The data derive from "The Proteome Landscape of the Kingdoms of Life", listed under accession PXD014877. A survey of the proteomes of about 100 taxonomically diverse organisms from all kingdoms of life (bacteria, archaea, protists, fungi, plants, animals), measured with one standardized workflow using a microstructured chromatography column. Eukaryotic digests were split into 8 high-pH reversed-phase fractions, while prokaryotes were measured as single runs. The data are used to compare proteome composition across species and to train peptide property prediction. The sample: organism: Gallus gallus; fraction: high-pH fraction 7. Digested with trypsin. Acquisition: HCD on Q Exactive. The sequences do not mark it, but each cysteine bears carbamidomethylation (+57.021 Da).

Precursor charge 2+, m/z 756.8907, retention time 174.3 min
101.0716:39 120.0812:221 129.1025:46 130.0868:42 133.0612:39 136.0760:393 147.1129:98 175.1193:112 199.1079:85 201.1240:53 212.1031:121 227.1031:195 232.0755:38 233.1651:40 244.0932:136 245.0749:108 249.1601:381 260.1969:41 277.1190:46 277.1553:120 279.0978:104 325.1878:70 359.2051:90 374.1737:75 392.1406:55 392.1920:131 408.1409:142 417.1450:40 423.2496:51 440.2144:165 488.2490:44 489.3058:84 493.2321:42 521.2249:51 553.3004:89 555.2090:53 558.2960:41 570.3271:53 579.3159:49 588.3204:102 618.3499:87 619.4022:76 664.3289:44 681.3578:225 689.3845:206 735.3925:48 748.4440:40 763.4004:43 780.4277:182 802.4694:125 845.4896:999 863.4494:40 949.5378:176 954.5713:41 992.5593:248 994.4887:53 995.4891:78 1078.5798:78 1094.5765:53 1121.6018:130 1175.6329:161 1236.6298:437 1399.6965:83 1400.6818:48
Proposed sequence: IYDEFPEFALLR - very strong, 99%
PTMs: none
Elemental formula: C73H105N15O20
Theoretical neutral mass: 1511.7660 Da
Mass error: +0.5 ppm
Intensity explained: 53%
Source protein: DIS3 homolog, exosome endoribonuclease and 3'-5' exoribonuclease (DIS3, A0A8V0X405)
Measured neutral mass: 1511.767 Da
Interpreted peaks: 120.0812: immonium F; 136.0760: immonium Y; 175.1193: y1; 199.1079: internal PE-CO; 227.1031: internal PE; 249.1601: a2; 277.1190: internal EF; 277.1553: b2; 279.0978: internal YD; 374.1737: b3-H2O; 408.1409: internal YDE; 423.2496: y7²⁺; 493.2321: a4; 521.2249: b4; 555.2090: internal YDEF; 558.2960: internal PEFAL; 748.4440: y6; 845.4896: y7; 992.5593: y8; 1121.6018: y9; 1236.6298: y10; 1399.6965: y11